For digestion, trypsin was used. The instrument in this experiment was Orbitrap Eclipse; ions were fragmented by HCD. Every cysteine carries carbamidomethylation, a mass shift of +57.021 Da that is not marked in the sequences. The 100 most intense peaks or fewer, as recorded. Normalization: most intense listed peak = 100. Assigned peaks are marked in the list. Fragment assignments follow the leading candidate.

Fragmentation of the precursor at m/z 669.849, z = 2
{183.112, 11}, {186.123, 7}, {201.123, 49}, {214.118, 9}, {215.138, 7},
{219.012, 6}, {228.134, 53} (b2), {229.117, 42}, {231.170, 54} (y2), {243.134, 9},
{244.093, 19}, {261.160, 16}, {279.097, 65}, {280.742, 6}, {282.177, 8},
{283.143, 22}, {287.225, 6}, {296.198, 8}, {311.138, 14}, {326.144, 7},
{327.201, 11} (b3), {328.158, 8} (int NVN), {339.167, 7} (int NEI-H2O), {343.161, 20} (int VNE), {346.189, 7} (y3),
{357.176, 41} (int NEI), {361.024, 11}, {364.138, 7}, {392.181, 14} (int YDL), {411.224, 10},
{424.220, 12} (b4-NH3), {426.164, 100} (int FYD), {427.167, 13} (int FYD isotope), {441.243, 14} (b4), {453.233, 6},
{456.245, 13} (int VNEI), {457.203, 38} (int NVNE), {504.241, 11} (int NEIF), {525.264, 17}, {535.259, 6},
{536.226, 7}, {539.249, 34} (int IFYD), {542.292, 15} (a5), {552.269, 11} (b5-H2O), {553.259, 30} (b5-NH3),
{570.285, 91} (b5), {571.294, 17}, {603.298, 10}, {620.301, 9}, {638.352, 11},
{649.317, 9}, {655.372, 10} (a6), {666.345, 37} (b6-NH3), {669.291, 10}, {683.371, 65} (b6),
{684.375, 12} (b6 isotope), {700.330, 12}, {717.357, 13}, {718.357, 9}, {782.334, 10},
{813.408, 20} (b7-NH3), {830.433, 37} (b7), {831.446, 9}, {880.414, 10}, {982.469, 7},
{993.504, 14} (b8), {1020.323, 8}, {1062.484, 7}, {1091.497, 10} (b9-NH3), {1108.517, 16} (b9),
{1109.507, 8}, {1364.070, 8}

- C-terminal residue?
  Valine, i.e. V.

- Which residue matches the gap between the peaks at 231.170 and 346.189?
  The difference is 115.019, which corresponds to aspartate (D), residue mass 115.027.

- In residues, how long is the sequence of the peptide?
  Residues: 11.

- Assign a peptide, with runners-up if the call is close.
  1) INVNEIFYDLV: 99%

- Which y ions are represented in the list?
  y2 and y3.